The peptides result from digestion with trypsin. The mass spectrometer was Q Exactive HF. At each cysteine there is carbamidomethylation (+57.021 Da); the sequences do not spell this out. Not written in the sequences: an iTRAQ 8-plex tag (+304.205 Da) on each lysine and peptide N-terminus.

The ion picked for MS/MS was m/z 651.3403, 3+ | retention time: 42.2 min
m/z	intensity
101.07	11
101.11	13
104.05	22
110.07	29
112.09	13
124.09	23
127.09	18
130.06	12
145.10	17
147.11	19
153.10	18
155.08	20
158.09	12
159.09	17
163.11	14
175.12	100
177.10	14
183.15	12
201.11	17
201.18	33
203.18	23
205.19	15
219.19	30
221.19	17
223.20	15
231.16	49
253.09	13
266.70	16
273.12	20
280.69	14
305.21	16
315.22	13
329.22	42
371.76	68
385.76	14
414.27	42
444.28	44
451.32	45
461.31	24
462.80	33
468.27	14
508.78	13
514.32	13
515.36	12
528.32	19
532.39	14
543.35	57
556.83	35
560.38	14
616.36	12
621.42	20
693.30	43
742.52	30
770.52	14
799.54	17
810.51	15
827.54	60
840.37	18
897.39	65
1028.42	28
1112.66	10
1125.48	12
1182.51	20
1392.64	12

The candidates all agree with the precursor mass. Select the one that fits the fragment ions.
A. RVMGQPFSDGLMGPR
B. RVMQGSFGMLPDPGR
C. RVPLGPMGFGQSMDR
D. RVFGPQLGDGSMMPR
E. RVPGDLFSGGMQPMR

Answer: C
Matched ions (b and y): 6 for A, 6 for B, 21 for C, 6 for D and 7 for E.

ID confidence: firm
Identified fragments:
175.12  y1
693.30  y6
840.37  y7
897.39  y8
1028.42  y9
1125.48  y10
1182.51  y11
1392.64  y13
461.31  b1
231.16  b1++
560.38  b2
280.69  b2++
329.22  b3++
770.52  b4
385.76  b4++
827.54  b5
414.27  b5++
462.80  b6++
528.32  b7++
1112.66  b8
556.83  b8++
158.09  y1-NH3
273.12  y2-NH3
543.35  b2-NH3
810.51  b5-NH3
532.39  a2
742.52  a4
799.54  a5
127.09  internal GP-CO
155.08  internal GP
101.07  immonium Q
104.05  immonium M
112.09  immonium R-NH3
305.21  cleaved tag